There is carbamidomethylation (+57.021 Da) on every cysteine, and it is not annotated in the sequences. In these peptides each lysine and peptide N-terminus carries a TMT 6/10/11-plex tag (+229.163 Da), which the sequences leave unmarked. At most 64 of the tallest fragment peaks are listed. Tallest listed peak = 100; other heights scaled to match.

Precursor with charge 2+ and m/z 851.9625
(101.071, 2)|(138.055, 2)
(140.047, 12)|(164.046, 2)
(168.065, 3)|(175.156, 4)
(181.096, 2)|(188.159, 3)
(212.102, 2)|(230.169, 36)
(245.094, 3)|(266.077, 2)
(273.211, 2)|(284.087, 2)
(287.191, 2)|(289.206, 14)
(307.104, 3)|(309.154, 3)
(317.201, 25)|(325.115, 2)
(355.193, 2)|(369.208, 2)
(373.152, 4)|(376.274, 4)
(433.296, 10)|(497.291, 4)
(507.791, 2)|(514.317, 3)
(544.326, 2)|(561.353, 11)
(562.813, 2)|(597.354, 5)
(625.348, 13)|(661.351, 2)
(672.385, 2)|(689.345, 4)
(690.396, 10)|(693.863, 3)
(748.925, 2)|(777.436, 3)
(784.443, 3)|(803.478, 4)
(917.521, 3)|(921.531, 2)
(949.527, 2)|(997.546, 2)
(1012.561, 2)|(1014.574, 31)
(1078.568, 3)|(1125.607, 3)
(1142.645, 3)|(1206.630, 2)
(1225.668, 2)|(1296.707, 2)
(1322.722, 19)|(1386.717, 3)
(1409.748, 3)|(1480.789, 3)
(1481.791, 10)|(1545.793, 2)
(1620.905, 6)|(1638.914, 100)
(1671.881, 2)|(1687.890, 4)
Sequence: SPM(+15.99)QPNIEQGK - very high, 99%
Modifications: oxidation on M3
Precursor mass error: -1.2 ppm
Bonds covered: 8 of 10
Taxon: Nematostella vectensis
Residues the ladder does not order: P2-Q4
Assignments:
mz,ion
230.17,intact tag
1014.57,y7
317.20,b1
1322.72,y10-CH4SO
289.21,a1
625.35,b4-CH4SO
561.35,y3
433.30,y2
690.40,y4
376.27,y1
689.35,b4
497.29,b3-CH4SO
803.48,y5
373.15,int(PM(+15.99)Q)
1078.57,b8-CH4SO
693.86,y10²⁺
1125.61,y8-NH3
917.52,y6
1386.72,y10
949.53,b7-CH4SO
562.81,y8-H2O²⁺
507.79,y7²⁺
1225.67,y9-CH4SO
661.35,a4
101.07,imm. Q
997.55,y7-NH3
1206.63,b9-CH4SO
544.33,y3-NH3
672.39,y4-H2O

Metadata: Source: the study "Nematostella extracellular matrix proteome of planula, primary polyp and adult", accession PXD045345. Taxonomy: Nematostella vectensis. Sample details: material: decellularized mesoglea (extracellular matrix). The digestion used trypsin. Spectrometer: Q Exactive.